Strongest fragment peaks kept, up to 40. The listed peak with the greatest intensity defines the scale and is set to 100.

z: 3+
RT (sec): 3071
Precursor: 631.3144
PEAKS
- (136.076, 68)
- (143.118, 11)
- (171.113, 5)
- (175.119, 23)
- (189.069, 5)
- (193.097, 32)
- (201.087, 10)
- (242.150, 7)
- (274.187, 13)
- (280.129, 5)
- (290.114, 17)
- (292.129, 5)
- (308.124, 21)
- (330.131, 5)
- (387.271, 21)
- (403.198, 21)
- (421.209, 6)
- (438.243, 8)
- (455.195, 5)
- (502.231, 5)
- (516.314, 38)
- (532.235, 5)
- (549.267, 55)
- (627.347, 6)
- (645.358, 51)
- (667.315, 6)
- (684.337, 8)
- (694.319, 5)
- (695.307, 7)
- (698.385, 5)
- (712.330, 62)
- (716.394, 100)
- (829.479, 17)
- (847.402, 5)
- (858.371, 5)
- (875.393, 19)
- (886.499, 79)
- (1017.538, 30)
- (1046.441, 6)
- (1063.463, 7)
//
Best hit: (cam)-YSLQYYMGLAEELVR, 75%
Neutral mass: 1890.921 Da
Fragment ions:
mz,ion
136.076,imm Y
143.118,internal GL-CO
171.113,internal GL
175.119,y1
189.069,internal MG
193.097,a1
201.087,internal AE
242.150,internal LQ
274.187,y2
280.129,a2
290.114,b2-H2O
292.129,internal QY
308.124,b2
330.131,internal AEE
387.271,y3
403.198,b3-H2O
421.209,b3
455.195,internal QYY
516.314,y4
532.235,b4-NH3
549.267,b4
627.347,y5-H2O
645.358,y5
684.337,a5
694.319,b5-H2O
695.307,b5-NH3
698.385,y6-H2O
712.330,b5
716.394,y6
829.479,y7
847.402,a6
858.371,b6-NH3
875.393,b6
886.499,y8
1017.538,y9
1063.463,b8

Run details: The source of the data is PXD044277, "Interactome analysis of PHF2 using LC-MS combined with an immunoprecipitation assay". Biological source: Homo sapiens. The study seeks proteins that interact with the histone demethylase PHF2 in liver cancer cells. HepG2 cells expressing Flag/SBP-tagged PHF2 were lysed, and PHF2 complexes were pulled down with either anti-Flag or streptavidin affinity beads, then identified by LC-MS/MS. The digest was prepared with trypsin. Instrument: Q Exactive, HCD.